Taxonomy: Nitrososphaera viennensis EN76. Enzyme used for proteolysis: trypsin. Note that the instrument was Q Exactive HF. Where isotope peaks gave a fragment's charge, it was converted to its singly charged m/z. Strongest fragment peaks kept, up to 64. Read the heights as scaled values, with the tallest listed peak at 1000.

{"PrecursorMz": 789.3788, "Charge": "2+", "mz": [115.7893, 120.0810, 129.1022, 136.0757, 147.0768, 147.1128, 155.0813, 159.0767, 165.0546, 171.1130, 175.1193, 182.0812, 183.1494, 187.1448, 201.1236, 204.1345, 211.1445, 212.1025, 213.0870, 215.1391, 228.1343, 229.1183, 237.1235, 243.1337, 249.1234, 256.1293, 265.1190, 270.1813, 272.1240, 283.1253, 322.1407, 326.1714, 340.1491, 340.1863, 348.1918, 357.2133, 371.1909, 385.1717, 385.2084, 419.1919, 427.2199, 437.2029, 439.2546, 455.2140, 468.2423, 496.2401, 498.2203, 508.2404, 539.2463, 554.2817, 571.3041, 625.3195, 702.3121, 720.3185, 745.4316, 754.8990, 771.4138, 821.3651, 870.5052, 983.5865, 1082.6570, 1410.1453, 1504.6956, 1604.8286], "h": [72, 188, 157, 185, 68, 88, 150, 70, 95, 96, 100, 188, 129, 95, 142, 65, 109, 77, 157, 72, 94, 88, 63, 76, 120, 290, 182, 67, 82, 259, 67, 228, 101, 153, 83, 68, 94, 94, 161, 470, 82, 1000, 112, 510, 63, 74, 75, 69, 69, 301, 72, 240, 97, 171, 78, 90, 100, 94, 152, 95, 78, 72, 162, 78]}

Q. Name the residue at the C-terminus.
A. Tyrosine, written Y.

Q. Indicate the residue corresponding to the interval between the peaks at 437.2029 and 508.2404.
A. The step is 71.0375; alanine (A) has residue mass 71.0371 and matches it.

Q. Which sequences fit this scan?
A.
- VDVGLSWTPDAPGTY (confidence 99%)

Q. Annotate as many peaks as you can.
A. 136.0757 is imm. Y; 182.0812 is y_1; 256.1293 is int. PGT; 265.1190 is y_2-H2O; 270.1813 is int. VGL; 272.1240 is int. DVG; 283.1253 is y_2; 322.1407 is y_3-H2O; 340.1491 is y_3; 357.2133 is int. VGLS; 371.1909 is b_4; 385.1717 is int. TPDA; 385.2084 is int. DVGL; 419.1919 is y_4-H2O; 437.2029 is y_4; 508.2404 is y_5; 539.2463 is int. PDAPGT; 571.3041 is b_6; 702.3121 is y_7-H2O; 720.3185 is y_7; 821.3651 is y_8

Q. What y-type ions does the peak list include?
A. y1, y2, y3, y4, y5, y7 and y8.

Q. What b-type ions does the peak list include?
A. b4 and b6.